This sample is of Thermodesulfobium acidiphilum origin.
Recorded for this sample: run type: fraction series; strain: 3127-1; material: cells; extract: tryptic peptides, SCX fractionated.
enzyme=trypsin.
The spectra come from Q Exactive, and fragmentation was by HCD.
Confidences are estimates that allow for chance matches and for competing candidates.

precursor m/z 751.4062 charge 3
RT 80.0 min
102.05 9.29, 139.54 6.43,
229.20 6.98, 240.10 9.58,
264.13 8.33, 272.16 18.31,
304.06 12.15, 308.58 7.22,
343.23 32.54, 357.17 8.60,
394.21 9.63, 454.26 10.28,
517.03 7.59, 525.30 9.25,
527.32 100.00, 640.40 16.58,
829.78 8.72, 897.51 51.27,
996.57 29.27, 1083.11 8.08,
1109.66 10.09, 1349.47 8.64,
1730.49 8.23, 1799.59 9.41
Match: SAIASILDNEELVEQIPSPVK (90%)
Chemical formula: C99H166N24O35; Taxon: Thermodesulfobium acidiphilum; Stretches of unproven order: S1-I3, A4-E11, E14-Q15, P17-S18, P19-K21
Fragment matches: 102.05 is imm E, 272.16 is b(3), 343.23 is y(3), 357.17 is int VEQ, 525.30 is b(6)-H2O, 527.32 is y(5), 640.40 is y(6), 897.51 is y(8), 996.57 is y(9), 1109.66 is y(10)